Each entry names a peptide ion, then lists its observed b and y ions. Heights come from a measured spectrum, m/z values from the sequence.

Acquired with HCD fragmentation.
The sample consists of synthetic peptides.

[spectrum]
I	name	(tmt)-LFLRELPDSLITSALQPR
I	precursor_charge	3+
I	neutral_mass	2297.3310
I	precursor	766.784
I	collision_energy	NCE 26
(607.361; 100) (b8²⁺)
(763.961; 25) (b11²⁺)
(772.431; 21) (y7)
(1085.631; 20) (y10)
(707.419; 19) (b10²⁺)
(671.383; 10) (y6)
(272.172; 7) (y2)
(814.485; 7) (b12²⁺)
(444.779; 6) (b5²⁺)
(501.321; 6) (b6²⁺)
(650.877; 6) (b9²⁺)
(885.515; 6) (y8)
(1014.091; 6) (b16²⁺)
(893.519; 5) (b14²⁺)
(513.314; 4) (y4)
(584.352; 4) (y5)
(950.061; 4) (b15²⁺)
(343.254; 3) (b1)
(380.258; 3) (b4²⁺)
(400.230; 3) (y3)
(649.359; 3) (y12²⁺)
(858.001; 3) (b13²⁺)
(978.549; 3) (y17²⁺)
(1297.711; 3) (y12)
(998.599; 2) (y9)
(175.119; 1) (y1)
(490.323; 1) (b2)
(549.847; 1) (b7²⁺)
(1001.635; 1) (b6)

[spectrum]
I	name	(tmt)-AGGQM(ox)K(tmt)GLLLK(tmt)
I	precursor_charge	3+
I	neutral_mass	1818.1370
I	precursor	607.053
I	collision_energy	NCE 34
(376.276; 100) (y1)
(489.360; 88) (y2)
(565.407; 58) (y6²⁺)
(301.207; 52) (b1)
(609.357; 52) (b8²⁺)
(772.549; 45) (y5)
(665.899; 35) (b9²⁺)
(722.442; 33) (b10²⁺)
(543.309; 29) (b4)
(759.976; 29) (y10²⁺)
(552.815; 26) (b7²⁺)
(415.250; 20) (b3)
(358.229; 19) (b2)
(524.305; 18) (b6²⁺)
(715.528; 14) (y4)
(1443.876; 10) (b10)

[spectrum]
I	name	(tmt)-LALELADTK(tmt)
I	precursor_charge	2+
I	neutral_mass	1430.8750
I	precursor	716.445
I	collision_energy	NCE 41
(477.323; 100) (y2)
(414.291; 96) (b2)
(343.254; 83) (b1)
(656.418; 80) (b4)
(527.375; 44) (b3)
(376.276; 31) (y1)
(663.387; 25) (y4)
(769.502; 24) (b5)
(955.566; 22) (b7)
(592.350; 21) (y3)
(776.472; 20) (y5)
(840.539; 11) (b6)
(905.514; 11) (y6)
(1089.635; 10) (y8)
(1018.598; 7) (y7)
(1056.614; 2) (b8)

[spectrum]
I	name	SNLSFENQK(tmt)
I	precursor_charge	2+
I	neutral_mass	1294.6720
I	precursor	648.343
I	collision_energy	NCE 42
(376.276; 100) (y1)
(202.082; 97) (b2)
(618.377; 34) (y3)
(504.334; 29) (y2)
(747.420; 26) (y4)
(315.166; 14) (b3)
(981.520; 14) (y6)
(894.488; 12) (y5)

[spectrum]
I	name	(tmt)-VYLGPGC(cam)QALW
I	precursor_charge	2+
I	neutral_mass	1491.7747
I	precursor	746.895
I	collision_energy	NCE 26
(1175.608; 100) (b9)
(662.407; 61) (b4)
(605.386; 55) (b3)
(205.097; 42) (y1)
(816.482; 34) (b6)
(976.512; 34) (b7)
(1104.571; 32) (b8)
(1288.692; 32) (b10)
(318.181; 29) (y2)
(492.302; 16) (b2)
(888.403; 16) (y8)
(329.239; 11) (b1)
(517.277; 5) (y4)
(831.382; 5) (y7)
(1001.487; 5) (y9)

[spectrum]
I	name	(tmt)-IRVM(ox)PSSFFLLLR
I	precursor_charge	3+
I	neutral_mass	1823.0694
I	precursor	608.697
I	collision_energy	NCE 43
(175.119; 100) (y1)
(250.181; 37) (b2²⁺)
(661.440; 36) (y5)
(655.860; 27) (b9²⁺)
(514.371; 26) (y4)
(582.326; 26) (b8²⁺)
(1079.625; 26) (y9)
(895.540; 24) (y7)
(808.508; 20) (y6)
(401.287; 18) (y3)
(982.572; 16) (y8)
(343.254; 14) (b1)
(288.203; 11) (y2)
(508.792; 9) (b7²⁺)
(1163.644; 7) (b8)
(299.716; 6) (b3²⁺)
(712.402; 5) (b10²⁺)
(499.355; 4) (b2)
(373.233; 2) (b4²⁺)
(540.316; 2) (y9²⁺)

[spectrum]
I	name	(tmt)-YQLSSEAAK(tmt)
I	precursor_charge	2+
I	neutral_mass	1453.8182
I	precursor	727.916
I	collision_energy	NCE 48
(393.234; 100) (b1)
(521.292; 64) (b2)
(376.276; 38) (y1)
(447.313; 19) (y2)
(518.350; 14) (y3)
(634.376; 13) (b3)
(721.408; 9) (b4)
(808.440; 5) (b5)
(937.483; 5) (b6)
(821.457; 4) (y6)
(647.393; 3) (y4)
(734.425; 3) (y5)
(1008.520; 2) (b7)
(934.541; 1) (y7)

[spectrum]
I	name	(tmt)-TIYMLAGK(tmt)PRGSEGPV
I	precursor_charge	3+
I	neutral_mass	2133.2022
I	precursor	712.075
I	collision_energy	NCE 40
(215.139; 100) (y2)
(607.365; 96) (b3)
(331.218; 87) (b1)
(738.406; 79) (b4)
(668.907; 73) (b8²⁺)
(444.302; 70) (b2)
(798.410; 66) (y8)
(851.490; 37) (b5)
(845.961; 36) (y14²⁺)
(764.429; 29) (y13²⁺)
(1283.727; 27) (y11)
(922.527; 24) (b6)
(1396.811; 24) (y12)
(272.160; 23) (y3)
(1212.690; 22) (y10)
(902.503; 21) (y15²⁺)

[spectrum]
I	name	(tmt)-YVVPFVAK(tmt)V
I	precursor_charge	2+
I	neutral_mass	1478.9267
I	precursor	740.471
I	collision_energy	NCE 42
(393.234; 100) (b1)
(492.302; 90) (b2)
(591.370; 40) (b3)
(889.571; 29) (y6)
(546.381; 24) (y3)
(475.344; 19) (y2)
(645.450; 10) (y4)
(835.492; 5) (b5)
(988.639; 5) (y7)
(792.518; 4) (y5)
(934.560; 2) (b6)
(1087.708; 2) (y8)
(688.423; 1) (b4)
(1005.597; 1) (b7)

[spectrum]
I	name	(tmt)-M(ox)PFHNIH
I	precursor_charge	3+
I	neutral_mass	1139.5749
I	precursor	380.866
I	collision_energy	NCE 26
(377.206; 100) (b1)
(156.077; 91) (y1)
(520.263; 54) (y4)
(436.718; 46) (b5²⁺)
(383.204; 36) (y3)
(260.635; 31) (y4²⁺)
(621.327; 23) (b3)
(379.696; 19) (b4²⁺)
(269.161; 15) (y2)
(382.696; 12) (y6²⁺)
(764.384; 8) (y6)
(667.331; 7) (y5)
(758.386; 5) (b4)
(493.260; 4) (b6²⁺)

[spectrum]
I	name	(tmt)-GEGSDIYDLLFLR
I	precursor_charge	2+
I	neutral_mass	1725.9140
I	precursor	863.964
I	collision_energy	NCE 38
(661.440; 100) (y5)
(675.315; 72) (b5)
(175.119; 64) (y1)
(1066.489; 62) (b8)
(788.399; 27) (b6)
(416.234; 26) (b2)
(1052.614; 24) (y8)
(1179.573; 17) (b9)
(287.192; 15) (b1)
(435.271; 11) (y3)
(288.203; 10) (y2)
(1292.657; 9) (b10)
(1311.694; 9) (y11)
(473.256; 7) (b3)
(548.355; 7) (y4)
(560.288; 6) (b4)
(951.462; 6) (b7)
(776.466; 5) (y6)
(939.530; 5) (y7)
(1439.726; 4) (b11)
(1552.810; 4) (b12)
(1167.641; 3) (y9)
(1440.737; 3) (y12)
(1254.673; 2) (y10)

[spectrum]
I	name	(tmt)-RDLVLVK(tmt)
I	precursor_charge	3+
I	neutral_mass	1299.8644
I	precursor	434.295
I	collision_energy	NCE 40
(251.153; 100) (b2²⁺)
(376.276; 75) (y1)
(475.344; 64) (y2)
(588.428; 36) (y3)
(307.695; 21) (b3²⁺)
(357.229; 19) (b4²⁺)
(413.771; 19) (b5²⁺)
(713.451; 19) (b4)
(826.535; 14) (b5)
(193.639; 13) (b1²⁺)
(614.382; 13) (b3)
(501.298; 12) (b2)
(344.252; 6) (y4²⁺)
(687.497; 6) (y4)
(386.271; 5) (b1)
(463.305; 4) (b6²⁺)
(800.581; 4) (y5)
(925.603; 3) (b6)
(915.608; 2) (y6)

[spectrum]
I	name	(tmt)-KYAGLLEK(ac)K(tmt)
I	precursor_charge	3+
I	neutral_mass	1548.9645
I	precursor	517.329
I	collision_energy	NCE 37
(376.276; 100) (y1)
(649.387; 71) (b4)
(546.381; 70) (y2)
(675.424; 65) (y3)
(762.471; 46) (b5)
(788.508; 23) (y4)
(521.328; 20) (b2)
(592.366; 13) (b3)
(273.694; 10) (y2²⁺)
(875.555; 7) (b6)
(325.197; 6) (b4²⁺)
(1004.598; 5) (b7)
(394.758; 4) (y4²⁺)
(296.686; 2) (b3²⁺)
(338.216; 2) (y3²⁺)
(358.265; 2) (b1)

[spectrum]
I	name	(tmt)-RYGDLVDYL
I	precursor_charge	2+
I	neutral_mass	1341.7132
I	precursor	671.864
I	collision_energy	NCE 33
(524.785; 100) (b7²⁺)
(361.195; 18) (b4²⁺)
(606.317; 13) (b8²⁺)
(467.271; 7) (b6²⁺)
(295.165; 6) (y2)
(1048.562; 6) (b7)
(417.737; 5) (b5²⁺)
(721.383; 4) (b4)
(132.102; 2) (y1)
(834.467; 2) (b5)
(933.536; 2) (b6)